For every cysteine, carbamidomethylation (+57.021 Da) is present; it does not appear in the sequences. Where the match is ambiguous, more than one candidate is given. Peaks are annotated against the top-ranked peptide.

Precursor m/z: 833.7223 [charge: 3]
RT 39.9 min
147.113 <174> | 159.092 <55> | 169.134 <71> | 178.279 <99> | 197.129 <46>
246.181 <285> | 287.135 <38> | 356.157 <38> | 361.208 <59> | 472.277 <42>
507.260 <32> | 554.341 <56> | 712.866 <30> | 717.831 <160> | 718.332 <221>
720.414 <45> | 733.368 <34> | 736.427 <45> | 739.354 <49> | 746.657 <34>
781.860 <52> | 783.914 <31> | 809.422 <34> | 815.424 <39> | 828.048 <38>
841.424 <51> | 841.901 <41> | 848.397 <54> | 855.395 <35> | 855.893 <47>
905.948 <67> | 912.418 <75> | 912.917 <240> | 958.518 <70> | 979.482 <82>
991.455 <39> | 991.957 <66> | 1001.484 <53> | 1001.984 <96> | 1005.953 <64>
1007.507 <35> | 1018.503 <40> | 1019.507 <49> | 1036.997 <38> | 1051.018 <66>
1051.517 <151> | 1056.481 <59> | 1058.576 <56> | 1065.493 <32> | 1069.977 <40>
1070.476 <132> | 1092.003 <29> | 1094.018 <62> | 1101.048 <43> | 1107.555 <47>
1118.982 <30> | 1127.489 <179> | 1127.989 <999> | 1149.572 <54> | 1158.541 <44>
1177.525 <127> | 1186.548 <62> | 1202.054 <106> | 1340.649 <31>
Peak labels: {"147.113": "y1 +K", "246.181": "y2 +V", "361.208": "y3 +D", "1065.493": "y8", "717.831": "b14++", "781.860": "b15++ +Q", "855.395": "b16++ +F", "912.418": "b17++ +N", "1069.977": "b19++ +WE", "1127.489": "b20++ +D", "1118.982": "b20-NH3++", "828.048": "prec-NH3+++", "159.092": "immonium W", "718.332": "b14++ isotope", "855.893": "b16++ isotope"}
Putative peptide: (+42.01)-MFGSSRGGVRGGQDQFNWEDVK
How sure: probable
Source protein: Multiple myeloma tumor-associated protein 2 (MMTAG2, Q9BU76)
Residues: 1-22
Organism: Homo sapiens
Precursor neutral mass: 2498.145 Da
Order not shown by the fragments: M1-D14, W18-E19

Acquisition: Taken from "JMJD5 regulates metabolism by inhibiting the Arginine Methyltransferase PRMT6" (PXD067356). Species listed for the study: Homo sapiens and Mus musculus. Sample conditions: genotype: JMJD5 catalytically dead mutant. The protein sample was treated with trypsin for digestion. Measured on Orbitrap Fusion Lumos (HCD).